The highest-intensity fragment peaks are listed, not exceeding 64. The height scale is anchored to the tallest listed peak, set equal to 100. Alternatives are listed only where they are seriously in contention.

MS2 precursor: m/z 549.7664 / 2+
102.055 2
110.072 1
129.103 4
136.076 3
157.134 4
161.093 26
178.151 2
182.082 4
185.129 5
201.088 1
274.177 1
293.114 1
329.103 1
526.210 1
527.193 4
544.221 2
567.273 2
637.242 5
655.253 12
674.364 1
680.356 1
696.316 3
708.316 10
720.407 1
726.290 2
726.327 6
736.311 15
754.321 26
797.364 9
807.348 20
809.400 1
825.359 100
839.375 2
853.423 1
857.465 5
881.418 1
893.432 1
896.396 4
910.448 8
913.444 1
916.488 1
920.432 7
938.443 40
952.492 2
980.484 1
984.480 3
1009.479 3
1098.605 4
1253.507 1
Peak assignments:
a1: 102.055
H immonium: 110.072
int AI-28: 157.134
y2: 161.093
int AI: 185.129
y3: 274.177
int EMHQ: 526.210
b4: 527.193
b5-18: 637.242
b5: 655.253
a6: 726.327
b6-18: 736.311
b6: 754.321
a7: 797.364
b7-18: 807.348
b7: 825.359
a8: 910.448
b8-18: 920.432
b8: 938.443
b9: 1009.479
Suggested sequence: EEMHQVAIAA (99%)
Mods: none
Formula: C46H75N13O16S
Mass error: +0.6 ppm
Explained intensity: 82%
Bonds covered: 6 of 9
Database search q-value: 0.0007
Protein match: Nuclear pore complex protein Nup85 (NUP85, Q9BW27)
Position in protein: 114-123
Neutral mass: 1097.518 Da

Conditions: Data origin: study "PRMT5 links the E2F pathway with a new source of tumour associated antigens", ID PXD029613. Sample species: Homo sapiens. No enzymatic digestion preceded the measurement of these peptides. The mass spectrometer used for acquisition was Orbitrap Fusion Lumos.